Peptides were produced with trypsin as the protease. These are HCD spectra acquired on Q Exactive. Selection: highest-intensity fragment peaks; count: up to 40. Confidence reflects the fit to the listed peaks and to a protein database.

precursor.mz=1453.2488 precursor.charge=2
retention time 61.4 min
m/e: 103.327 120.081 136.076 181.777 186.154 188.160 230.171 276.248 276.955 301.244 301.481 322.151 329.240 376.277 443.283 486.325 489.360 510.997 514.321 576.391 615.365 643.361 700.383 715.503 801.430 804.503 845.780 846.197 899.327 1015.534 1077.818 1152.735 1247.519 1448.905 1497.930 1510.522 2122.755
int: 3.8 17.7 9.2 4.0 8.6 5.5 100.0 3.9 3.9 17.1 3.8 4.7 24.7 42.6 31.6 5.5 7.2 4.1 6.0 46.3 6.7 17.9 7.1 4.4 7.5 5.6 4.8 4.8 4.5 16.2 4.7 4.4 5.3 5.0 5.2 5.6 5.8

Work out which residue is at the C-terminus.
K = lysine.

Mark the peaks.
ion	m/z
y1 +K(+229.16)	376.277
y2 +L	489.360
y3 +S	576.391
y5 +LD	804.503
b1 +(+229.16)-V	329.240
b2 +N	443.283
b3 +A	514.321
b4 +E	643.361
b5 +G	700.383
b6 +T	801.430
b8 +VD	1015.534
a1	301.244
a3	486.325
a4	615.365
Imm-F	120.081
Imm-Y	136.076
whole tag	230.171

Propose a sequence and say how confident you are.
(+229.16)-VNAEGTVDTVFSEVC(+57.02)TYLDSLK(+229.16), secure, 99%

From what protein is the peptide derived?
Adenylate kinase isoenzyme 1 (Ak1, Q9R0Y5), residues 173 to 194.

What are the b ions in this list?
b1, b2, b3, b4, b5, b6 and b8.

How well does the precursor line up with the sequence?
The m/z should be 1453.2489 in theory, so the error is -0.1 ppm.

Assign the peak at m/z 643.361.
Ion b4 is the peak at m/z 643.361: the first 4 residues (VNAE), charge 1+.